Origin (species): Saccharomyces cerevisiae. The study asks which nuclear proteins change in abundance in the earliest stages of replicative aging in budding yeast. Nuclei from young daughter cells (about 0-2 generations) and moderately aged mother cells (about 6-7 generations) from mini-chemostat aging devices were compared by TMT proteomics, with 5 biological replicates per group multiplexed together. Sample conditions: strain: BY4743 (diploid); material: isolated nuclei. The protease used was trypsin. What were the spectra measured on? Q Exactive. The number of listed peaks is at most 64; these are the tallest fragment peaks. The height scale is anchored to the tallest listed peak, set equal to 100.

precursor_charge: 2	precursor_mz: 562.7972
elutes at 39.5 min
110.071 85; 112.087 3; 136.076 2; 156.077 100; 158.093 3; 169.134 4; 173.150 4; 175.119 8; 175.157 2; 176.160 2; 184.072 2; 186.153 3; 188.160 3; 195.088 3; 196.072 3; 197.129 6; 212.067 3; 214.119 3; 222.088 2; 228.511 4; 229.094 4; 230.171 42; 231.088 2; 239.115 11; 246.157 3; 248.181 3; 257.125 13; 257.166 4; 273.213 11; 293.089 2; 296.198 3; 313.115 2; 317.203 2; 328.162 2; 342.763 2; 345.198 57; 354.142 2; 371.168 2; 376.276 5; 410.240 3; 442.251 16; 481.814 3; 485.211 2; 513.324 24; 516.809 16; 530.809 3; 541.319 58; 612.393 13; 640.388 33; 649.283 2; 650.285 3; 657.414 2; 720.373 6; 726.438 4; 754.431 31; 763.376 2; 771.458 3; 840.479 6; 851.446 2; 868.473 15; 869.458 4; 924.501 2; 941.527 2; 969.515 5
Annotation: 156.077 (y1) | 257.125 (y2) | 371.168 (y3) | 485.211 (y4) | 345.198 (b1) | 442.251 (b2) | 541.319 (b3) | 640.388 (b4) | 754.431 (b5) | 868.473 (b6) | 969.515 (b7) | 239.115 (y2-H2O) | 354.142 (y3-NH3) | 763.376 (y7-NH3) | 851.446 (b6-NH3) | 317.203 (a1) | 513.324 (a3) | 612.393 (a4) | 726.438 (a5) | 840.479 (a6) | 941.527 (a7) | 169.134 (int(PV-CO)) | 197.129 (int(PV)) | 214.119 (int(VN)) | 229.094 (int(NN)) | 296.198 (int(PVV)) | 328.162 (int(VNN)) | 410.240 (int(PVVN)) | 110.071 (immonium H) | 230.171 (intact tag)
First choice: [+229.1629]-DPVVNNTH
Confidence in the match: high
Chemical formula: C45[13C]4H78N13[15N]O16 | Calculated mass: 1123.5825 Da | Share of listed intensity explained: 81% | Cleavages seen: 7 of 7 | Species: Saccharomyces cerevisiae